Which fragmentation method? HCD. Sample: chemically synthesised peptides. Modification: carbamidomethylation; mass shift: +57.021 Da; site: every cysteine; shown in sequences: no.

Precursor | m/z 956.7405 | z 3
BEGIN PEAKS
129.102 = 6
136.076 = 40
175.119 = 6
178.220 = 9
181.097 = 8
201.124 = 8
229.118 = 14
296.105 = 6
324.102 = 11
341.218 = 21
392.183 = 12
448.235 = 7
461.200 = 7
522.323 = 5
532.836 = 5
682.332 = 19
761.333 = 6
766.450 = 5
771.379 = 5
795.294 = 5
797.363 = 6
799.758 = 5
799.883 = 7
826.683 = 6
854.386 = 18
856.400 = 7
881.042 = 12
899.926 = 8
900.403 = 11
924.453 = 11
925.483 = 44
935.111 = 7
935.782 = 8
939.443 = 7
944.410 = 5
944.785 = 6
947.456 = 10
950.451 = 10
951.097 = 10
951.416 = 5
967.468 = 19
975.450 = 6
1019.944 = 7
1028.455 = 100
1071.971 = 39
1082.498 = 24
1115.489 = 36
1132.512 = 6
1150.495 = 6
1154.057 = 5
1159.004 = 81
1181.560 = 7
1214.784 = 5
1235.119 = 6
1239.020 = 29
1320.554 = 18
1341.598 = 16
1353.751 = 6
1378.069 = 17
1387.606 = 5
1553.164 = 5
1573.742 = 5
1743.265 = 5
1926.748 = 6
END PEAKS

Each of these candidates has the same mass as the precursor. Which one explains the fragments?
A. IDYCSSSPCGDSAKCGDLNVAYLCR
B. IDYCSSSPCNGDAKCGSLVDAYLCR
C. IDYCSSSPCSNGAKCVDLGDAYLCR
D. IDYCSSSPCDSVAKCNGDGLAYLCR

Chosen: C (IDYCSSSPCSNGAKCVDLGDAYLCR). Matches (b and y ions) = 13 for A, 14 for B, 20 for C and 14 for D.

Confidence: 99%
Peak identities: 175.12 [y1]; 448.24 [y3]; 682.33 [y5]; 797.36 [y6]; 854.39 [y7]; 967.47 [y8]; 1082.50 [y9]; 1181.56 [y10]; 1341.60 [y11]; 856.40 [y15++]; 899.93 [y16++]; 1028.46 [y18++]; 1071.97 [y19++]; 1115.49 [y20++]; 1159.00 [y21++]; 1239.02 [y22++]; 1320.55 [y23++]; 1378.07 [y24++]; 229.12 [b2]; 392.18 [b3]; 950.45 [y8-NH3]; 1019.94 [y18-NH3++]; 1150.50 [y21-NH3++]; 795.29 [b7-H2O]; 201.12 [a2]; 296.11 [int(YC-CO)]; 324.10 [int(YC)]; 136.08 [immonium Y]